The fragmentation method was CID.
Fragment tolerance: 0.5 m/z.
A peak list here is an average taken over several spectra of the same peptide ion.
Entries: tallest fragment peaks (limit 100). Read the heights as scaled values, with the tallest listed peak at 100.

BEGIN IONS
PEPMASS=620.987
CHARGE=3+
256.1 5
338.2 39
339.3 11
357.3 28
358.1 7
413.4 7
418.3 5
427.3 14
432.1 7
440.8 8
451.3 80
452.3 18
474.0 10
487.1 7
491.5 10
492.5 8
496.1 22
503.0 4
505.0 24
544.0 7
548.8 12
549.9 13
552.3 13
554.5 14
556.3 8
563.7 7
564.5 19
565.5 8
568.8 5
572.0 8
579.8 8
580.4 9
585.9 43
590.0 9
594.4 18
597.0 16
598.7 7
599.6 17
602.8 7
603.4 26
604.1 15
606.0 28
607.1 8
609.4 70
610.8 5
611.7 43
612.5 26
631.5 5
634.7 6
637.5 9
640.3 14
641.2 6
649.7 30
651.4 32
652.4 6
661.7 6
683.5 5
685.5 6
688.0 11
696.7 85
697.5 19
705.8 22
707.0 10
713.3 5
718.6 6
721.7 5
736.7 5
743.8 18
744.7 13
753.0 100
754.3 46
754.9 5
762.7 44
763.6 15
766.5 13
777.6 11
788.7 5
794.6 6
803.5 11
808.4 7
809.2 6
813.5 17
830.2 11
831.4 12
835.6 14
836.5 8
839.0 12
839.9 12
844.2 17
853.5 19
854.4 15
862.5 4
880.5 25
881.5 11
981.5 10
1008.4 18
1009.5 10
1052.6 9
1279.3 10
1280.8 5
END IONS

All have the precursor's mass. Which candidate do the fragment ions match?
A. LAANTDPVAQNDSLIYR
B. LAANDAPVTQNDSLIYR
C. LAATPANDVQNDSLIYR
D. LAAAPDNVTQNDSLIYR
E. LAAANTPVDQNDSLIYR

Chosen: C (LAATPANDVQNDSLIYR).

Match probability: 0.99
Peaks accounted for:
338.2: y2
451.3: y3
564.5: y4
651.4: y5
766.5: y6
880.5: y7
440.8: y7^2
1008.4: y8
505.0: y8^2
554.5: y9^2
611.7: y10^2
753.0: y13^2
803.5: y14^2
839.0: y15^2
256.1: b3
357.3: b4
754.3: b8
853.5: b9
427.3: b9^2
981.5: b10
491.5: b10^2
606.0: b12^2
649.7: b13^2
705.8: b14^2
762.7: b15^2
844.2: b16^2
862.5: y7-H2O
602.8: y10-H2O^2
418.3: b9-H2O^2
597.0: b12-H2O^2
640.3: b13-H2O^2
358.1: b4 iso1
452.3: y3 iso1
565.5: y4 iso1
652.4: y5 iso1
881.5: y7 iso1
1009.5: y8 iso1